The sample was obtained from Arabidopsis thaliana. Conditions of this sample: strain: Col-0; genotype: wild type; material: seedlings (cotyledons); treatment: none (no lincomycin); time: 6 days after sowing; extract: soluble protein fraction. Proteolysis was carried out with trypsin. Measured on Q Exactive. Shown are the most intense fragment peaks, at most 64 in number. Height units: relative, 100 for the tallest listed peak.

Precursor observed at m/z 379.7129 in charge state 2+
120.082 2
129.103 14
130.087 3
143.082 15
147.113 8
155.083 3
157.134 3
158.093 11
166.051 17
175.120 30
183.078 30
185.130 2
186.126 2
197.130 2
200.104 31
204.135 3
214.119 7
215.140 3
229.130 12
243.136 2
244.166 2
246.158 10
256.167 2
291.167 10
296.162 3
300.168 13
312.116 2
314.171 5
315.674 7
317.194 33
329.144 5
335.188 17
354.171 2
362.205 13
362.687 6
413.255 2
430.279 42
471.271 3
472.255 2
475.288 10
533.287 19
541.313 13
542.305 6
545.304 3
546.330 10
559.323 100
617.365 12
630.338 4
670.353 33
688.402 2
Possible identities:
- AQEIAAR	99%
Molecular formula: C31H55N11O11
Monoisotopic mass: 757.4083 Da
Explained intensity: 71%
Bond coverage: 5 of 6
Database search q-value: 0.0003
Observed mass: 757.411 Da
Stretches of unproven order: A1-Q2
Peaks accounted for: internal-AA at 143.082, internal-IA-CO at 157.134, y1-NH3 at 158.093, y1 at 175.120, b2-NH3 at 183.078, internal-IA at 185.130, b2 at 200.104, internal-EI-CO at 215.140, y2-NH3 at 229.130, internal-EI at 243.136, y2 at 246.158, internal-IAA at 256.167, internal-EIA-H2O at 296.162, y3-NH3 at 300.168, internal-EIA at 314.171, y3 at 317.194, b3 at 329.144, y6-H2O++ at 335.188, y4-NH3 at 413.255, y4 at 430.279, y5-H2O at 541.313, y5 at 559.323, y6-NH3 at 670.353